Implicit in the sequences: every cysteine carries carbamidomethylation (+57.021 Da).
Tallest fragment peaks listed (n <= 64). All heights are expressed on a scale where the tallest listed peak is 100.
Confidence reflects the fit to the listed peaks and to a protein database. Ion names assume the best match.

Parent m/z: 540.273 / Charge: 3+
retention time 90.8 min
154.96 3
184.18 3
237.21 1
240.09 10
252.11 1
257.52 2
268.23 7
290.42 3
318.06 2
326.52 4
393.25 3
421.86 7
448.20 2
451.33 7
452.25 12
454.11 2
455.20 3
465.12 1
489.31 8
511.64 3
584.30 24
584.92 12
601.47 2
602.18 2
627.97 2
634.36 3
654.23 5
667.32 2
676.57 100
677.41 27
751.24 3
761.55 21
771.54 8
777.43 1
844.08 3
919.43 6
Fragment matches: y6 = 771.54 | y7^2+ = 421.86 | y11^2+ = 627.97 | y12^2+ = 676.57 | y14^2+ = 761.55 | b2 = 154.96 | b3 = 268.23 | b5 = 452.25 | b8 = 777.43 | b10 = 919.43 | b13^2+ = 654.23 | y3-18 = 454.11 | y3-17 = 455.20 | a3 = 240.09 | y10^2+ or y4-17 = 584.30
Best match: PGIPSPLDAAVECHR 0.99
Mods: only the fixed ones
Chemical formula: C69H111N21O22S
Backbone bonds with an ion: 9 of 14
Source protein: Hemopexin (HPX, P02790)
Species: Homo sapiens
Termini: one end was not made by the enzyme
Stretches of unproven order: P6-D8, V11-C13, H14-R15

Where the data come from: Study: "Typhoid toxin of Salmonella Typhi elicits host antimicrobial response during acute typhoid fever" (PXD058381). Sample species: Homo sapiens. Plasma proteomics of human participants challenged with wild-type toxigenic or toxin-negative Salmonella Typhi, compared with uninfected baseline samples. The study asks which host proteins are released in response to typhoid toxin during bacteraemia. Protein digestion was performed with trypsin. Peptides were fragmented with CID and the spectra were recorded on LTQ Orbitrap Elite. Expect fragment mass errors of up to 0.5 m/z.